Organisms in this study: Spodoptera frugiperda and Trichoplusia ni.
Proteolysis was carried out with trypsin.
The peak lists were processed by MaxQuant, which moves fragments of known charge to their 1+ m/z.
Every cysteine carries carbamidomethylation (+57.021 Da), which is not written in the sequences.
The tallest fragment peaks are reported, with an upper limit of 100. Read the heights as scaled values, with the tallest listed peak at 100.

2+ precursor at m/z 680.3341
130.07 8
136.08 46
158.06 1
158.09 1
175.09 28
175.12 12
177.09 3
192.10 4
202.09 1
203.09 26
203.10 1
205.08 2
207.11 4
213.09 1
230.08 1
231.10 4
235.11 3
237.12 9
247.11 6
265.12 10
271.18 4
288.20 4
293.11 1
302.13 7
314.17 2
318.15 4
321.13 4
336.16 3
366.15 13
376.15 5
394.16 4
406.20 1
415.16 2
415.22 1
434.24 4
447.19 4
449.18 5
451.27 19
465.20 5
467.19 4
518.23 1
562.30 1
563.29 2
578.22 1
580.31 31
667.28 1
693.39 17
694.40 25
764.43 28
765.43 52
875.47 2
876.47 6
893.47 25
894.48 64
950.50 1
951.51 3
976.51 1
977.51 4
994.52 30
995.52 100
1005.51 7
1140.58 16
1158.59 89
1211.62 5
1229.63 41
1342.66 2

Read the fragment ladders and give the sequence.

The precursor ion at m/z 680.3341 carries charge 2+, so its neutral mass is 1358.654 Da.

y series (read from the C-terminus; start 19.018, water plus a proton):
y1 175.12: +156.10 = R
y2 288.20: +113.08 = L/I
y3 451.27: +163.07 = Y
y4 580.31: +129.04 = E
y5 693.39: +113.08 = L/I
y6 764.43: +71.04 = A
y7 893.47: +129.04 = E
y8 994.52: +101.05 = T
Gap between the last y ion and the whole peptide (MH+): 365.14 = a gap, left open

b ions read from the N-terminal end; the starting point is a proton (1.007):
b2 203.09: +202.08 = perhaps A + M, or T + T (order unknown)
b3 366.15: +163.06 = Y
b4 467.19: +101.04 = T
b6 667.28: +200.09 = perhaps A + E (order unknown)

The steps fix [202.08 Da]YTEALEYLR, where a mass stands for residues that they leave open. Mass does not tell L from I, so L stands for either.

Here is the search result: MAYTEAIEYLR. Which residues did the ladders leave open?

202.08 Da is MA, whose residues add up to 202.078.
Whole peptide: calculated 1358.654 Da, measured 1358.654.

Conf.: 99%
Interpreted peaks: 175.12 = y(1) +R, 288.20 = y(2) +L, 451.27 = y(3) +Y, 580.31 = y(4) +E, 693.39 = y(5) +I, 764.43 = y(6) +A, 893.47 = y(7) +E, 994.52 = y(8) +T, 203.09 = b(2) +MA, 366.15 = b(3) +Y, 467.19 = b(4) +T, 667.28 = b(6) +EA, 158.09 = y(1)-17, 271.18 = y(2)-17, 434.24 = y(3)-17, 562.30 = y(4)-18, 875.47 = y(7)-18, 976.51 = y(8)-18, 449.18 = b(4)-18, 578.22 = b(5)-18, 175.09 = a(2), 207.11 = internal AY-28, 213.09 = internal TE-18, 231.10 = internal TE, 235.11 = internal AY, 237.12 = internal YT-28, 247.11 = internal YT-18, 265.12 = internal YT, 293.11 = internal EY, 302.13 = internal TEA, 314.17 = internal EAI, 318.15 = internal AYT-18, 336.16 = internal AYT, 376.15 = internal YTE-18, 394.16 = internal YTE, 406.20 = internal IEY, 415.22 = internal TEAI, 465.20 = internal AYTE, 136.08 = Y immonium